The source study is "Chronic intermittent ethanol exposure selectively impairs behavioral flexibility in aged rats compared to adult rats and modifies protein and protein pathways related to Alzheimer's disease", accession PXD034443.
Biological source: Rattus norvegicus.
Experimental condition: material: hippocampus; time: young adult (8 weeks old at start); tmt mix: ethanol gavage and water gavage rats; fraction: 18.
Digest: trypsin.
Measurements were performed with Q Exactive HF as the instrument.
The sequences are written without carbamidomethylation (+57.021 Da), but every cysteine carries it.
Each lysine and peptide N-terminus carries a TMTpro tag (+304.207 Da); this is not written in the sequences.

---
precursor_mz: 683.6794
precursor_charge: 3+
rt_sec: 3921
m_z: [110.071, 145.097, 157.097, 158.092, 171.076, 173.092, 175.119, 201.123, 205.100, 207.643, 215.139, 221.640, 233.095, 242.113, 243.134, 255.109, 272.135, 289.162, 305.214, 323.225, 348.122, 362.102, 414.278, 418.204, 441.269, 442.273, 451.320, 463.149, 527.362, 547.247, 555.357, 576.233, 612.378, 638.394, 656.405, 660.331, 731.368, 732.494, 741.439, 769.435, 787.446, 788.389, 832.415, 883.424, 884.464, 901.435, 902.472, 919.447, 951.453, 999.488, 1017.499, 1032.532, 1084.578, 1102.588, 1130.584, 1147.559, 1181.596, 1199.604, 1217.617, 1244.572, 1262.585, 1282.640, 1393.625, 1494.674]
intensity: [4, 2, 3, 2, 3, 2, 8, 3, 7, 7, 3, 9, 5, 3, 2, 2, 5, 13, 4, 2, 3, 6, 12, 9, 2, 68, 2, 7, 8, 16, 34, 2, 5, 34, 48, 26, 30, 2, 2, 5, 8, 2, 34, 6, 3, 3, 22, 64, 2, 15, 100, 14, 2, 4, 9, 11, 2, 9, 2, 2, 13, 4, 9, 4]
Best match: HITMDDLSTALEENR [99%]
Elemental formula: C79[13C]7H142N22[15N]2O31S; Calculated mass: 2048.0169 Da; Intensity explained: 93%; Bonds covered: 14 of 14; Source protein: Branched-chain-amino-acid aminotransferase, cytosolic (Bcat1, P54690); Location: 335-349; Precursor neutral mass: 2048.016 Da; Stretches of unproven order: none
Peak identities: 110.071 immonium H, 145.097 internal-TA-28, 158.092 y1-17, 173.092 internal-TA, 175.119 y1, 201.123 internal-LS, 205.100 internal-TM-28, 215.139 internal-IT, 221.640 b1(2+), 233.095 internal-TM, 243.134 internal-LE, 272.135 y2-17, 289.162 y2, 305.214 cleaved tag, 348.122 internal-TMD, 362.102 internal-MDD, 414.278 a1, 418.204 y3, 442.273 b1, 463.149 internal-TMDD, 527.362 a2, 547.247 y4, 555.357 b2, 638.394 b3-18, 656.405 b3, 660.331 y5, 731.368 y6, 769.435 b4-18, 787.446 b4, 832.415 y7, 884.464 b5-18, 901.435 y8-18, 902.472 b5, 919.447 y8, 999.488 b6-18, 1017.499 b6, 1032.532 y9, 1102.588 a7, 1130.584 b7, 1147.559 y10, 1199.604 b8-18, 1217.617 b8, 1244.572 y11-18, 1262.585 y11, 1393.625 y12, 1494.674 y13